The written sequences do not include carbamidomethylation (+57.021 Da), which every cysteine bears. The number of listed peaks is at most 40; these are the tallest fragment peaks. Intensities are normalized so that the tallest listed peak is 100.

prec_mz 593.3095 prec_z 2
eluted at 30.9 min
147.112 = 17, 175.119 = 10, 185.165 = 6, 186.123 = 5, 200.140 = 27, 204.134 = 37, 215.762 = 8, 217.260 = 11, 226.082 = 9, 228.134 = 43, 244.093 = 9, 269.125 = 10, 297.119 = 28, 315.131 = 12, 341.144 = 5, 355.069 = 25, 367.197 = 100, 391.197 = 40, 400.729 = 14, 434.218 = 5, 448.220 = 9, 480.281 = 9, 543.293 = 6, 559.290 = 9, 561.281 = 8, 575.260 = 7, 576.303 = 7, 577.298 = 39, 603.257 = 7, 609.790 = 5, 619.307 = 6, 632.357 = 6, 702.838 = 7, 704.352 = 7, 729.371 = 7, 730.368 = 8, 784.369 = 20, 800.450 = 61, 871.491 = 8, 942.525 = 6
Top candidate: ENAAPATLEAAK
Est. probability: 0.90
Runners-up: none
Formula: C50H84N14O19
Intensity explained: 30%
Backbone bonds with an ion: 5 of 11
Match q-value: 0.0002
From protein: Rab11 family-interacting protein 1 (RAB11FIP1, E1BKQ2)
Position in protein: 404-415
Order not fixed by the main ion series: E1-N2, P5-A6, T7-A11
Explained peaks:
  147.112 y_1
  200.140 y_2-H2O
  226.082 b_2-H2O
  244.093 b_2
  297.119 b_3-H2O
  315.131 b_3
  400.729 y_8^2
  632.357 y_6
  800.450 y_8
  871.491 y_9
  942.525 y_10

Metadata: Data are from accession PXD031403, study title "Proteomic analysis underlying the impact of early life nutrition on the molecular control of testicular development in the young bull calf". Source species: Bos taurus. Proteins were cut into peptides with trypsin. The measurements used Q Exactive as the mass spectrometer and HCD for fragmentation.